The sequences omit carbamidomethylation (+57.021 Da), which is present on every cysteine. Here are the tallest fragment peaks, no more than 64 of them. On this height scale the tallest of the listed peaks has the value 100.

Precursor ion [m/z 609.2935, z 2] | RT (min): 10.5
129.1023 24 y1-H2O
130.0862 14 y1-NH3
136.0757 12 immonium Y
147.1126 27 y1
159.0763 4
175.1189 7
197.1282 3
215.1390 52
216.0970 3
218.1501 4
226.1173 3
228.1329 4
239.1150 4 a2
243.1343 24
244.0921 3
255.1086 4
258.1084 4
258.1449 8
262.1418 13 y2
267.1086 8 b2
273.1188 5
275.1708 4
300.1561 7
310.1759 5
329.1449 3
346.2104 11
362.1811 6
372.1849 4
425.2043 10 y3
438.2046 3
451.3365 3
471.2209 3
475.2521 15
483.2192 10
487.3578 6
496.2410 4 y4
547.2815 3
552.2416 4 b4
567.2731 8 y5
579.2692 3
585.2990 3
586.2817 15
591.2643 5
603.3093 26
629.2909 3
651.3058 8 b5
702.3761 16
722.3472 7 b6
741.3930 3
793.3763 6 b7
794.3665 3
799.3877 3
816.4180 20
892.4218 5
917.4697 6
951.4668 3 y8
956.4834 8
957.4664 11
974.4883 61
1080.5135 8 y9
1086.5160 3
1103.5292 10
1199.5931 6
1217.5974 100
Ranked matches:
* HEEK[Formyl]VAAYDK, good, 90%
Molecular formula: C53H80N14O19 | Monoisotopic mass: 1216.5724 Da | Cleavages seen: 8 of 9 | Source protein: Myosin-9 (MYH9, P35579) | Position in protein: 1401-1410 | Precursor neutral mass: 1216.572 Da | Order taken from the database: E3-K4

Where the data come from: Sample from Homo sapiens. Experimental condition: material: laser-microdissected glomeruli (FFPE kidney biopsy). The enzyme used for digestion was trypsin.